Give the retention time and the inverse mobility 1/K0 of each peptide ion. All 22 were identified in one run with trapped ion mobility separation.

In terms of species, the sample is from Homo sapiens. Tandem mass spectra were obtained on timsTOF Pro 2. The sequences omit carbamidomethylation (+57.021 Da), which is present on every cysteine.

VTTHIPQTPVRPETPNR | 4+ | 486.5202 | 42.1 min | 0.861
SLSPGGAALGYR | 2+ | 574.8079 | 50.7 min | 0.917
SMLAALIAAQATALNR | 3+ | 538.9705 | 92.6 min | 0.858
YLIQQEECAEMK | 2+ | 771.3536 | 53.3 min | 1.067
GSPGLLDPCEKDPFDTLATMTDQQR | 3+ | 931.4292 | 86.0 min | 1.018
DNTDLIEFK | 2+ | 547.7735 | 63.2 min | 0.887
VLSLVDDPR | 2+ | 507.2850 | 55.1 min | 0.903
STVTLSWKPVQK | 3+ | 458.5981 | 52.7 min | 0.829
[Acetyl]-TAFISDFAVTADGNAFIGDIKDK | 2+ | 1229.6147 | 102.5 min | 1.290
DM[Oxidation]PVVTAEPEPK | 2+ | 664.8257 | 42.7 min | 0.979
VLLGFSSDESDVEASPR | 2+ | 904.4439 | 68.0 min | 1.128
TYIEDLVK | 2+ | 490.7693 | 77.9 min | 0.846
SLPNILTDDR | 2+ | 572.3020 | 63.1 min | 0.923
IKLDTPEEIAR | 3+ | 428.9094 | 52.5 min | 0.781
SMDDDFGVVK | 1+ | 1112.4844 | 56.2 min | 1.422
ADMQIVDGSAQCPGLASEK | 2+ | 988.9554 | 58.5 min | 1.166
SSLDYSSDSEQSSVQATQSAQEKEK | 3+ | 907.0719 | 40.8 min | 1.105
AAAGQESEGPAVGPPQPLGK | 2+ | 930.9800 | 52.7 min | 1.133
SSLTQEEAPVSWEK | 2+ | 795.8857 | 57.9 min | 1.055
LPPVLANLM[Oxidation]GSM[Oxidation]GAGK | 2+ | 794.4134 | 69.8 min | 1.059
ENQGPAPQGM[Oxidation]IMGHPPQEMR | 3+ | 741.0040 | 49.7 min | 0.989
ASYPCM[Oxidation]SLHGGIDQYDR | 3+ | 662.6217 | 49.5 min | 0.862